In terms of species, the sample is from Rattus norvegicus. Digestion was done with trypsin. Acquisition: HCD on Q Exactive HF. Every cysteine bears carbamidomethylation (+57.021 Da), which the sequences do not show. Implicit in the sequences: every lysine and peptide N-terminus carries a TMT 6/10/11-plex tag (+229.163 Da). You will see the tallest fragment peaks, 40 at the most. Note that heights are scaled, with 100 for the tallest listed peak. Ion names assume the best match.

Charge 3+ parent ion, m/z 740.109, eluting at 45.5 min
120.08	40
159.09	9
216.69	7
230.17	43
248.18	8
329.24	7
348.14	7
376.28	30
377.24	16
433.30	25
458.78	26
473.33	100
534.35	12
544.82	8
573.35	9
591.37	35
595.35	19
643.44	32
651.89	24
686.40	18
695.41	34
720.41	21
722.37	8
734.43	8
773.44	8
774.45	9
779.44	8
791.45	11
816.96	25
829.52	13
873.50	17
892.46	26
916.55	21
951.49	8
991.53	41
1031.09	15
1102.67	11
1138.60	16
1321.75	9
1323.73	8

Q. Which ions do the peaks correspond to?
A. {"376.28": "y1 +K", "473.33": "y2 +P", "643.44": "y4 +GL", "829.52": "y5 +W", "329.24": "b1 +V", "916.55": "b4 +DKD", "458.78": "b4^2", "544.82": "b6^2 +TA", "595.35": "b7^2 +T", "651.89": "b8^2 +L", "695.41": "b9^2 +S", "816.96": "b11^2 +WG", "873.50": "b12^2 +L", "686.40": "b9-H2O^2", "779.44": "b10-H2O^2", "734.43": "prec-NH3^3", "159.09": "imm. W", "230.17": "intact tag"}

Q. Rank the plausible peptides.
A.
  VDKDTATLSWGLPK (near certain, 99%)